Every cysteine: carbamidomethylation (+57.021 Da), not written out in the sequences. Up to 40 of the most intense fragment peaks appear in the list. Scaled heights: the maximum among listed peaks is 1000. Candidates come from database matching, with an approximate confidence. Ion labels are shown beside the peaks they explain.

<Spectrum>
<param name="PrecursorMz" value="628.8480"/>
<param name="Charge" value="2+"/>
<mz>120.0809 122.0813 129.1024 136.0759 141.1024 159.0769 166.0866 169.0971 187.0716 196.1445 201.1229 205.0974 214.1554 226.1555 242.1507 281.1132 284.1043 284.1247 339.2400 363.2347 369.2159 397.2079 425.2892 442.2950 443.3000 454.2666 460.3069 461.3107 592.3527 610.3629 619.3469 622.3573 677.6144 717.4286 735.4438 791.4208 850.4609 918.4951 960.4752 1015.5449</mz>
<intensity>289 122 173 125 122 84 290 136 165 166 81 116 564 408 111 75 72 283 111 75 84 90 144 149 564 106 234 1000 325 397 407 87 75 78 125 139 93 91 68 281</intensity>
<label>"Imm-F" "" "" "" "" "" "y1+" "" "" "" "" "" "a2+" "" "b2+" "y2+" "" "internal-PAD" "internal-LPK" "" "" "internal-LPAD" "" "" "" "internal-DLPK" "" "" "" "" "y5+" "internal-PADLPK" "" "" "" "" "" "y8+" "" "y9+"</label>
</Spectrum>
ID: QLPADLPKIDF
Estimated probability: 99%
Alternative assignments: none
PTMs: none
Elemental formula: C59H93N13O17
Calculated mass: 1255.6812 Da
Error: +0.2 ppm
Explained intensity: 34%
Backbone bonds with an ion: 5 of 10
Species: Caenorhabditis elegans
Peptide ends: one end was not made by the enzyme
Order not fixed by the main ion series: Q1-L2, A4-L6, P7-I9

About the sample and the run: Origin (species): Caenorhabditis elegans. The sample: strain: syp-4::ha(ie29); gfp::cosa-1(meIs8); genotype: HA-tagged SYP-4, GFP-tagged COSA-1; material: meiotic nuclei from germline; time: young adult (48 hours after L1); medium: peptone-enriched nematode growth medium with E. coli OP50; treatment: bait: anti-HA antibody (SYP-4::HA); extract: anti-HA immunoprecipitation, in-gel digestion. The sample was digested using chymotrypsin.